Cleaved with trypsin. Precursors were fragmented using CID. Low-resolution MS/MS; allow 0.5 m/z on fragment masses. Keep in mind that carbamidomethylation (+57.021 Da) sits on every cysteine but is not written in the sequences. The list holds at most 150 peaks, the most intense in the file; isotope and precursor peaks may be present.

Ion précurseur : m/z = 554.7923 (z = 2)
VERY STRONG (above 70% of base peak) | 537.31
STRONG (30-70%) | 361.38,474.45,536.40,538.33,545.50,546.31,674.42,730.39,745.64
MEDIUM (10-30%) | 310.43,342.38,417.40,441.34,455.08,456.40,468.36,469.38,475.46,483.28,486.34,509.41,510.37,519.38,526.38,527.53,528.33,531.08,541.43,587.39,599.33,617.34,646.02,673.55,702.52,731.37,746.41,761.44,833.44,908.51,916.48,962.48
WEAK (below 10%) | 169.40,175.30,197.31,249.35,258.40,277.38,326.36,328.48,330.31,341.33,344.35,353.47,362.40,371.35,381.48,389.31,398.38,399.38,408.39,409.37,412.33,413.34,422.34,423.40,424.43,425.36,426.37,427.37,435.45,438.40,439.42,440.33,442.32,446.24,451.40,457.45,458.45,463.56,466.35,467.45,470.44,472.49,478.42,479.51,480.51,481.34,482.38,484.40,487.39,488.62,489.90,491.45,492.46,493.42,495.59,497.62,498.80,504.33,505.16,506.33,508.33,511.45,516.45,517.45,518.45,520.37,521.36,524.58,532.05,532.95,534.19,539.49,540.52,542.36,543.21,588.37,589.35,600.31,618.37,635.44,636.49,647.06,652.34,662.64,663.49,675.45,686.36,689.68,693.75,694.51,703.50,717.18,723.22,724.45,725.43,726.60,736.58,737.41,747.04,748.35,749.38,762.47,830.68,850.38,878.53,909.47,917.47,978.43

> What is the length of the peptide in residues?
Its length is 9 residues.

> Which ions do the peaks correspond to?
y2 at 361.38; y2 iso1 at 362.40; y6^2+ at 381.48; y3 at 474.45; y3 iso1 at 475.46; precursor-H2O^2+ at 545.50; y4 at 587.39; y4 iso1 at 588.37; b6-H2O at 617.34; b6-H2O iso1 at 618.37; y5 at 674.42; y5 iso1 at 675.45; b7-H2O at 730.39; b7-H2O iso1 at 731.37; b7 at 748.35; b7 iso1 at 749.38; y6 at 761.44; y6 iso1 at 762.47; y7 at 908.51; y7 iso1 at 909.47; b8-H2O at 916.48; b8-H2O iso1 at 917.47

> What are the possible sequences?
EAFSSLLWR, very high

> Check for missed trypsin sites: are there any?
No, none.

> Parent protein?
MAT1 centre domain-containing protein (CHLRE_16g672753v5, A8JBD7), residues 164 to 172.

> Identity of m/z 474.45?
The signal at m/z 474.45 is annotated y3: the last 3 residues (LWR), charge 1+.